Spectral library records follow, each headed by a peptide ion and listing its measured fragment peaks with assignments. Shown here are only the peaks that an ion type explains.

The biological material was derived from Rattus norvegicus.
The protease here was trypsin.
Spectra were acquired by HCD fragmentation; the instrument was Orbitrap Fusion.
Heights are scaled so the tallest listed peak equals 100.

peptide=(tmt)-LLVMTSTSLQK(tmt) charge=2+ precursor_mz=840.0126
185.164	3	internal LV-CO
213.160	2	internal LV
230.170	100	cleaved tag
233.096	2	internal MT
315.259	28	a1
343.254	58	b1
376.276	21	y1
428.343	10	a2
456.338	49	b2
487.308	5	y2-NH3
504.334	12	y2
527.410	6	a3
555.406	30	b3
617.417	6	y3
686.446	13	b4
704.450	5	y4
769.480	3	b5-H2O
787.492	5	b5
805.495	3	y5
856.513	3	b6-H2O
874.523	4	b6
892.528	5	y6
975.565	3	b7
993.575	6	y7
1044.591	2	b8-H2O
1124.613	6	y8
1157.670	2	b9-H2O
Est. probability: 99%

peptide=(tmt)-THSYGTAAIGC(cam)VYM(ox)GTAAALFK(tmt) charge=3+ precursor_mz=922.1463
120.081	10	imm(F)
136.076	26	imm(Y)
205.064	11	internal M(ox)G
230.170	100	cleaved tag
331.218	9	b1
376.277	48	y1
388.202	17	b5^2
429.720	77	b6-H2O^2
438.725	26	b6^2
465.238	47	b7-H2O^2
468.278	19	b2
474.244	68	b7^2
509.762	67	b8^2
523.345	44	y2
555.310	20	b3
566.306	8	b9^2
636.429	28	y3
707.466	26	y4
718.372	13	b4
775.394	12	b5
778.503	22	y5
849.540	12	y6
858.434	10	b6-H2O
876.440	8	b6
877.445	9	b6 isotope
947.480	29	b7
1007.611	16	y8
1018.516	39	b8
1131.601	13	b9
Est. probability: 99%

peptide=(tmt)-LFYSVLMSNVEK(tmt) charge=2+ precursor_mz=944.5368
120.081	11	imm(F)
136.075	6	imm(Y)
230.170	100	cleaved tag
315.259	19	a1
343.254	35	b1
376.276	23	y1
462.328	11	a2
490.323	30	b2
505.318	11	y2
604.387	4	y3
625.391	7	a3
653.386	16	b3
712.425	7	a4
718.432	3	y4
722.408	6	b4-H2O
740.419	20	b4
805.461	7	y5
811.490	5	a5
821.477	6	b5-H2O
839.487	13	b5
936.502	6	y6
952.571	8	b6
1049.585	4	y7
Est. probability: 99%

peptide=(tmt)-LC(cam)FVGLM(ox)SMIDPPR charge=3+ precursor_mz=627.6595
120.081	11	imm(F)
175.119	24	y1
217.064	4	internal M(ox)S-H2O
230.170	14	cleaved tag
235.075	3	internal M(ox)S
255.145	5	y2-NH3
272.172	7	y2
315.260	4	a1
343.255	8	b1
351.214	7	y3-H2O
352.198	9	y3-NH3
369.225	100	y3
475.290	5	a2
503.286	26	b2
597.336	3	y5
622.359	12	a3
650.354	27	b3
721.427	5	a4
749.422	15	b4
806.444	46	b5
815.408	5	y7
891.533	5	a6
919.527	12	b6
Est. probability: 95%

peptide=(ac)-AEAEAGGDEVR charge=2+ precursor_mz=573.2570
158.092	13	y1-NH3
173.092	30	internal EA-CO
175.119	68	y1
183.076	23	internal EA-H2O
201.087	34	internal EA
230.078	15	internal GGD
243.098	92	b2
245.077	17	internal DE
257.161	13	y2-NH3
274.187	85	y2
301.114	9	internal AGGD
302.098	11	internal GDE
314.135	38	b3
359.120	18	internal GGDE
385.221	11	y3-H2O
403.230	47	y3
518.257	13	y4
575.279	21	y5
632.300	71	y6
703.338	100	y7
814.370	11	y8-H2O
832.381	26	y8
903.416	23	y9
Est. probability: 99%